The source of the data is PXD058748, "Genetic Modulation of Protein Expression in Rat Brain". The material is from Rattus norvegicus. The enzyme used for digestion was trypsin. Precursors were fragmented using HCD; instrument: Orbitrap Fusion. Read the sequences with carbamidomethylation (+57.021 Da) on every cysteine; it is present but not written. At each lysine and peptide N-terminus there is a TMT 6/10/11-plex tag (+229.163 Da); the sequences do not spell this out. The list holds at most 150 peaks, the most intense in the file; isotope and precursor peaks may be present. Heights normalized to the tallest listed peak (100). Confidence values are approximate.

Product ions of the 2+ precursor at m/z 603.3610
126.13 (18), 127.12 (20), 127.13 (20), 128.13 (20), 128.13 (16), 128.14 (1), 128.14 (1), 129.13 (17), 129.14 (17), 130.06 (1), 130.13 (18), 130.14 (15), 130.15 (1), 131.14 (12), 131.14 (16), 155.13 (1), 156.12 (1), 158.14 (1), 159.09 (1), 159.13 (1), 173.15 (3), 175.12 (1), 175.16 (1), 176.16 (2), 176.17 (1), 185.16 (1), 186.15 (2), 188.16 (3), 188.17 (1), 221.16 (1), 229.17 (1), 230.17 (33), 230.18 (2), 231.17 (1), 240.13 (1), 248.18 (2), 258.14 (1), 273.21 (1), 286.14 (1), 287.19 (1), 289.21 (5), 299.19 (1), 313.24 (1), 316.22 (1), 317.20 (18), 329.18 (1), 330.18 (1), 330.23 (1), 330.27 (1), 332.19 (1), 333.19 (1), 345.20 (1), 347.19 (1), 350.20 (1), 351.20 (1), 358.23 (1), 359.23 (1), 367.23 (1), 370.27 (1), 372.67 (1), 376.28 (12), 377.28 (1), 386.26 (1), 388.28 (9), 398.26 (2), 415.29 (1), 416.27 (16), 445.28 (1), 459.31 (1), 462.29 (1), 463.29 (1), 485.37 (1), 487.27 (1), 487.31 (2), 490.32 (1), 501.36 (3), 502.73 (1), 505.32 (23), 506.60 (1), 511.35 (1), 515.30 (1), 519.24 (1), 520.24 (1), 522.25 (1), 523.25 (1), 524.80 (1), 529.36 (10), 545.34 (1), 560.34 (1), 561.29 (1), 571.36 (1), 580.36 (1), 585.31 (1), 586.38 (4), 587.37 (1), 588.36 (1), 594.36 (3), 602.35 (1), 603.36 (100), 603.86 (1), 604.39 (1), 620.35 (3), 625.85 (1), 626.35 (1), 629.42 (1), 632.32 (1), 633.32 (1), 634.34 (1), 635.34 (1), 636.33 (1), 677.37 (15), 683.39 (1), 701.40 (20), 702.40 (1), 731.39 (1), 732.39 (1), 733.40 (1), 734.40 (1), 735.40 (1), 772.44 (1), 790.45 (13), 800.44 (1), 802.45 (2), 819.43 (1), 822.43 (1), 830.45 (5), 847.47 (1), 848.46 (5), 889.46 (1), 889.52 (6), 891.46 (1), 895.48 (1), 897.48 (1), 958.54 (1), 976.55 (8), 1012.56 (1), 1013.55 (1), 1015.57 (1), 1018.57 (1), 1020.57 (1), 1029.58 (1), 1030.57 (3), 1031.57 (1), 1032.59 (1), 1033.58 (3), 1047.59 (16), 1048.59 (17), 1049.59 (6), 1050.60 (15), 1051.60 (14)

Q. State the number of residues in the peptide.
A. Residues: 7.

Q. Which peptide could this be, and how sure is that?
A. SVLGDEK (prob. 99%)

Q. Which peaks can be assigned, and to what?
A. 603.36 = prec^2+, 230.17 = whole tag, 505.32 = y2, 127.13 = reporter, 127.12 = reporter, 128.13 = reporter, 701.40 = b5, 317.20 = b1, 126.13 = reporter, 130.13 = reporter, 129.14 = reporter, 129.13 = reporter, 131.14 = reporter, 416.27 = b2, 128.13 = reporter, 677.37 = y4, 130.14 = reporter, 790.45 = y5, 131.14 = reporter, 376.28 = y1, 529.36 = b3, 388.28 = a2, 889.52 = y6, 289.21 = a1, 830.45 = b6, 586.38 = b4, 594.36 = prec-18^2+, 620.35 = y3, 501.36 = a3, 487.31 = y2-18, 398.26 = b2-18, 802.45 = a6, 231.17 = whole tag 13C, 683.39 = b5-18, 603.86 = prec^2+ 13C, 377.28 = y1 13C, 128.14 = reporter, 128.14 = reporter, 130.15 = reporter, 772.44 = y5-18, 330.18 = y4-18^2+, 286.14 = internal-LGD, 511.35 = b3-18, 702.40 = b5 13C

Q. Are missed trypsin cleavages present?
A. None.

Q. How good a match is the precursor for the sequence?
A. theoretical_mz=603.3607; error=+0.5 ppm.

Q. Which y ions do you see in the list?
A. y1, y2, y3, y4, y5 and y6.